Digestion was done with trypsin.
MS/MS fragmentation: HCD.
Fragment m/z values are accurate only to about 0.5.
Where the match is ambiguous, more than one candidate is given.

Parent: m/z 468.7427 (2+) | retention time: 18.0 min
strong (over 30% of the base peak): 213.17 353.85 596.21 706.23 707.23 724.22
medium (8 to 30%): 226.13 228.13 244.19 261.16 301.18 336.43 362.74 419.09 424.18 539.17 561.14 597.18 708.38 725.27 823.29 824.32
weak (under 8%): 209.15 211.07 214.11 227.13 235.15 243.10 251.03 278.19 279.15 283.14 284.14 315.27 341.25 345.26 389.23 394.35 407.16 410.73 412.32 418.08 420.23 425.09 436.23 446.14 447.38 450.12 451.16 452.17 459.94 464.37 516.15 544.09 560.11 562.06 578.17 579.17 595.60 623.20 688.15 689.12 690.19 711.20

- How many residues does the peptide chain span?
  8 residues.

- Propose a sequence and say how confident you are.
  LVQGDYNK - firm

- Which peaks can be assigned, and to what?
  [(213.17, "b2"), (243.10, "y2-H2O"), (244.19, "y2-NH3"), (261.16, "y2"), (341.25, "b3"), (353.85, "y6-H2O++"), (362.74, "y6++"), (407.16, "y3-NH3"), (424.18, "y3"), (425.09, "y3 isotope"), (539.17, "y4"), (578.17, "y5-H2O"), (596.21, "y5"), (597.18, "y5 isotope"), (707.23, "y6-NH3"), (708.38, "y6-NH3 isotope"), (724.22, "y6"), (725.27, "y6 isotope"), (823.29, "y7"), (824.32, "y7 isotope")]

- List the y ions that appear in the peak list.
  y2, y3, y4, y5, y6 and y7.

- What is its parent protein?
  1-(5-phosphoribosyl)-5-[(5-phosphoribosylamino)methylideneamino] imidazole-4-carboxamide isomerase (hisA, O35006), residues 20 to 27.